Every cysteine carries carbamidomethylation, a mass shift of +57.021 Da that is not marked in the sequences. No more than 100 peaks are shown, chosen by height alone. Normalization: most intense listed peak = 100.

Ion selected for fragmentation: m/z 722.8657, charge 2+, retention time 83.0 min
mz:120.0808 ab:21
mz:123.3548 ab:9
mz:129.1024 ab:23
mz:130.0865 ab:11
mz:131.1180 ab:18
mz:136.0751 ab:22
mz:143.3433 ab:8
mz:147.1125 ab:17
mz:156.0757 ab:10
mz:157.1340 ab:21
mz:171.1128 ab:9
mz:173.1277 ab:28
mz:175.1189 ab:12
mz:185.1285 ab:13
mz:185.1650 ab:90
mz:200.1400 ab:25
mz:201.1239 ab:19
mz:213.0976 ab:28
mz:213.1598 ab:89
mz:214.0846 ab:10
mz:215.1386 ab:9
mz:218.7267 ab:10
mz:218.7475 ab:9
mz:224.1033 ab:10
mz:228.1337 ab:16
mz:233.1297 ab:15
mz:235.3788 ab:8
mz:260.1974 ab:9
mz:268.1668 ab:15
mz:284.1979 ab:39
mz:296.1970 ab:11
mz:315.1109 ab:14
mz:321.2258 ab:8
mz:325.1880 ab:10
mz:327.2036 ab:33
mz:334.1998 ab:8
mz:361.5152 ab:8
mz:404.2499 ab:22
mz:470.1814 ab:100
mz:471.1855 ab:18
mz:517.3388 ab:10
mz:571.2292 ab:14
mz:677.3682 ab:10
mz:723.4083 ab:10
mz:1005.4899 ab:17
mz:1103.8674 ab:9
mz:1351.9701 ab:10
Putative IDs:
* LVAITVNYTPCGH	99%
PTMs: only the fixed ones
Calculated monoisotopic mass: 1443.7180 Da
Share of listed intensity explained: 56%
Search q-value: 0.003
From protein: Cytidine deaminase (cdd, B4ESY3)
Organism: Proteus mirabilis
Measured neutral mass: 1443.717 Da
Termini: one end was not made by the enzyme
Stretches of unproven order: L1-V2, I4-Y8, P10-C11
Annotation: imm Y = 136.0751, y1 = 156.0757, int AI-CO = 157.1340, int VA = 171.1128, int TV-CO = 173.1277, int AI = 185.1285, a2 = 185.1650, int TV = 201.1239, y2 = 213.0976, b2 = 213.1598, int IT = 215.1386, b3 = 284.1979, int PCG = 315.1109, y4 = 470.1814, y4 isotope = 471.1855, y5 = 571.2292

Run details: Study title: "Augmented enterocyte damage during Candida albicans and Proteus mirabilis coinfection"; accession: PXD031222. Species listed for the study: Candida albicans and Proteus mirabilis HI4320. Conditions of this sample: strain: HI4320; medium: KBM cell culture medium; treatment: none (unconditioned medium); time: 5 h. Cleavage enzyme: trypsin. For these measurements the instrument was Q Exactive HF.